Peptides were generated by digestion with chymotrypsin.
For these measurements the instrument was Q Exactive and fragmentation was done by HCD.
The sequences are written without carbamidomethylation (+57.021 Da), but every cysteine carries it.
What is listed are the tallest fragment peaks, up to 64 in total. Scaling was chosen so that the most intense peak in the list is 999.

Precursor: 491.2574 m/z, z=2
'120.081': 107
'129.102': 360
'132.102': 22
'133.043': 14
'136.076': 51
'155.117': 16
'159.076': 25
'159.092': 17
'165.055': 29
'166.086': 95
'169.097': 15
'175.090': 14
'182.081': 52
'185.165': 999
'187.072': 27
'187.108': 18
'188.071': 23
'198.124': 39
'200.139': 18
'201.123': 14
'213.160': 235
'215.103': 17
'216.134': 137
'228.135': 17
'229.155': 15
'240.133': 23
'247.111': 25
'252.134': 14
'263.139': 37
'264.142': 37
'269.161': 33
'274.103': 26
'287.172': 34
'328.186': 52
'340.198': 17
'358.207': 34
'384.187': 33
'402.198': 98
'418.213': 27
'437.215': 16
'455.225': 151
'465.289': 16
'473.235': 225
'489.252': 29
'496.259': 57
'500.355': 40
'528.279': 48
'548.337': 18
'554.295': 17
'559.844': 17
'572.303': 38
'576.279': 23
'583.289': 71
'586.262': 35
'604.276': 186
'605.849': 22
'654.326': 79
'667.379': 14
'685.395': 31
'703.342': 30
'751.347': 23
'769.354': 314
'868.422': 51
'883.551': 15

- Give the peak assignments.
  y1 = 166.09, y4 = 496.26, y5 = 583.29, y6 = 654.33, y7 = 769.35, y8 = 868.42, b2 = 213.16, b3 = 328.19, y7-H2O = 751.35, b7-H2O = 667.38, a2 = 185.17, internal-AS = 159.08, internal-DA = 187.07, internal-VD-CO = 187.11, internal-SK-H2O = 198.12, internal-KA = 200.14, internal-VD = 215.10, internal-SK = 216.13, internal-ASK-H2O = 269.16, internal-DAS = 274.10, internal-ASK = 287.17, internal-ASKA = 358.21, internal-DASK = 402.20, internal-SKAM = 418.21, Imm-F = 120.08

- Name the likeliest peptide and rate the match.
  {"LVDASKAMF": 0.99}

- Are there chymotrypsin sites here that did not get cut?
  1 left uncut: after L1.

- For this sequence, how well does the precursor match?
  A theoretical m/z of 491.2573 puts the error at +0.1 ppm.

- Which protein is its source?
  X-ray repair cross-complementing protein 6 (XRCC6, P12956), residues 41 to 49.